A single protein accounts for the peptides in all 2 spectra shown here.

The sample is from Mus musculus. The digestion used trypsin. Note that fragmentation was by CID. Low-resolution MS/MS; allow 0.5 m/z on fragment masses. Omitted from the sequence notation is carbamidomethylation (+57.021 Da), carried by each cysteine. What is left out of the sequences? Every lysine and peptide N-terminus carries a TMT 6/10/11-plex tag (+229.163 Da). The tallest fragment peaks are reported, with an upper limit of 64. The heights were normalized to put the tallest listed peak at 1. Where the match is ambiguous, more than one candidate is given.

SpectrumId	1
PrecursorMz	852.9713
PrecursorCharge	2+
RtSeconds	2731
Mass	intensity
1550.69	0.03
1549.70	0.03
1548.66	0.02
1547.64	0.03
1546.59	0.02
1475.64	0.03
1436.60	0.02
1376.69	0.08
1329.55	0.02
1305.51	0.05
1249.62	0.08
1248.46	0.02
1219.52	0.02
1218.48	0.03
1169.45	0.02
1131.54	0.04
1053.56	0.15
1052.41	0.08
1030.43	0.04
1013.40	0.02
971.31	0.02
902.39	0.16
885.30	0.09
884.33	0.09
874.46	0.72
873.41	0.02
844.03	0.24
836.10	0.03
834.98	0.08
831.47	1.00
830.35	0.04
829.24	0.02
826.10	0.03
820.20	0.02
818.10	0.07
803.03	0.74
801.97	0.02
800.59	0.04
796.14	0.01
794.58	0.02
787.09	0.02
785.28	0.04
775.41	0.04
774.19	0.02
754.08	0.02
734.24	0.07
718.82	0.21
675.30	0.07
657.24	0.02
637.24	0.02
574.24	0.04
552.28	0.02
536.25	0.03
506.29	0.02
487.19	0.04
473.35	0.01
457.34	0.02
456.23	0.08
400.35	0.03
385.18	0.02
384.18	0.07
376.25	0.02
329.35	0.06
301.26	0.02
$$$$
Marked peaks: y1 +K at 376.25; y2 +C at 536.25; y3 +T at 637.24; y4 +P at 734.24; y5 +P at 831.47; y6 +A at 902.39; y7 +Q at 1030.43; y8 +T at 1131.54; y9 +S at 1218.48; y10 +S at 1305.51; y11 +A at 1376.69; b1 +V at 329.35; b2 +A at 400.35; b3 +S at 487.19; b4 +S at 574.24; b5 +T at 675.30; b6 +Q at 803.03; b7 +A at 874.46; b10 +PPT at 1169.45; b11 +C at 1329.55; y6-H2O at 884.33; y6-NH3 at 885.30; y7-NH3 at 1013.40; b5-H2O at 657.24; b6-H2O at 785.28; a6 at 775.41; p-H2O^2 at 844.03; y9 13C at 1219.52
Rank 1: VASSTQAPPTCK
Estimated confidence: very strong

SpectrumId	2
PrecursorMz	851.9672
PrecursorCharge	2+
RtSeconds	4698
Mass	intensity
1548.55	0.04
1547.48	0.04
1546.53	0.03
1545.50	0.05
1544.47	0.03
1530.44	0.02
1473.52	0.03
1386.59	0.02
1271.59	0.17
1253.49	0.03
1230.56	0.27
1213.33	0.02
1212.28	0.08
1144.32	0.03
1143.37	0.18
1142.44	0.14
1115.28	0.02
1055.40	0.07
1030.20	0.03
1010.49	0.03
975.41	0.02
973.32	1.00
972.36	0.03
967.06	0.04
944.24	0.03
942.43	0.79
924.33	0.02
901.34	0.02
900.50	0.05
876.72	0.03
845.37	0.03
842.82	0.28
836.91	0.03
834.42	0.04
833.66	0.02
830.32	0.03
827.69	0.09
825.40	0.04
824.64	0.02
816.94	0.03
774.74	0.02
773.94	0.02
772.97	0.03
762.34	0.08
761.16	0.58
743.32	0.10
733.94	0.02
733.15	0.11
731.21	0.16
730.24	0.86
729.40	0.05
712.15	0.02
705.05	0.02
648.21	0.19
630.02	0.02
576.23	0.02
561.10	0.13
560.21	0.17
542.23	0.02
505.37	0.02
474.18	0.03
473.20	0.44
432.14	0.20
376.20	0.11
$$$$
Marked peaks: y1 +K at 376.20; y2 +P at 473.20; y3 +S at 560.21; y5 +GL at 730.24; y6 +D at 845.37; y7 +P at 942.43; y8 +L at 1055.40; y9 +S at 1142.44; y10 +E at 1271.59; y11 +D at 1386.59; b2 +SD at 432.14; b3 +E at 561.10; b4 +S at 648.21; b5 +L at 761.16; b7 +PD at 973.32; b8 +G at 1030.20; b9 +L at 1143.37; b10 +S at 1230.56; y3-H2O at 542.23; y7-H2O at 924.33; y10-H2O at 1253.49; b5-H2O at 743.32; a5 at 733.15; a6 at 830.32; p-H2O^2 at 842.82; y2 13C at 474.18; y5 13C at 731.21; b5 13C at 762.34; b9 13C at 1144.32
Rank 1: SDESLPDGLSPK
Estimated confidence: very strong

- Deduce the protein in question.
  RING finger protein 214 (Rnf214, Q8BFU3).

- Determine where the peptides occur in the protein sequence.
  SDESLPDGLSPK (27-38), VASSTQAPPTCK (610-621).

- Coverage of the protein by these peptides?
  Coverage: 24 of 668 residues, 4%.